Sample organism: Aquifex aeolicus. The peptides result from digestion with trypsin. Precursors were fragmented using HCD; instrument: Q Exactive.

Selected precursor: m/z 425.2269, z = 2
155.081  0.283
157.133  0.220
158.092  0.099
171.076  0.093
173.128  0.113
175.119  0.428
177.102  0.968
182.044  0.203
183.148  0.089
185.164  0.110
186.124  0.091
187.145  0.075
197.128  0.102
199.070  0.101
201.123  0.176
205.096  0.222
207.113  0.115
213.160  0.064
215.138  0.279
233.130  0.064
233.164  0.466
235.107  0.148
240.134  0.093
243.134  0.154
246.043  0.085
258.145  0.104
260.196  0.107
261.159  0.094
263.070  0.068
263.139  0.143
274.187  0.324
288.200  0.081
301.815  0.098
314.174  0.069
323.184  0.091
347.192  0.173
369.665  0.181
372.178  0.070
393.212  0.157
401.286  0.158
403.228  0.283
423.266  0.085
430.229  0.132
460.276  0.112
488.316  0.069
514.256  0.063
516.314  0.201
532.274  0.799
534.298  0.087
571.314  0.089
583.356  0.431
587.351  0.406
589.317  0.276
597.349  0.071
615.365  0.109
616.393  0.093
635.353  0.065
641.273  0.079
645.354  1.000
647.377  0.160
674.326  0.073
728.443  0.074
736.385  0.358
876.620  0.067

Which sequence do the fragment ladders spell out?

For precursor m/z 425.2269 and charge 2+: neutral mass 848.439 Da.

y series (read from the C-terminus; start 19.018, water plus a proton):
y1 175.119: +156.101 = R
y2 274.187: +99.068 = V
y3 403.228: +129.041 = E
y4 532.274: +129.046 = E
y5 645.354: +113.080 = L/I
Step from the last y ion to MH+: 204.09 = possibly F + G

What the steps support is (204.09 Da)LEEVR; they leave the rest open. L stands for leucine or isoleucine, which have the same mass.

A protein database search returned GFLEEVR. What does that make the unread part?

The gap of 204.09 is GF, calculated 204.090.
Peptide mass: 848.439 Da (calculated).

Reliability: near certain
Labelled peaks: 175.12 y1 | 274.19 y2 | 403.23 y3 | 532.27 y4 | 645.35 y5 | 323.18 y5^2 | 205.10 b2 | 158.09 y1-17 | 514.26 y4-18 | 314.17 y5-18^2 | 177.10 a2 | 372.18 internal-LEE
Further peaks fit a co-eluting peptide: LFELAEK (2+), giving 261.16 b2 | 347.19 y3 | 460.28 y4 | 589.32 y5 | 736.39 y6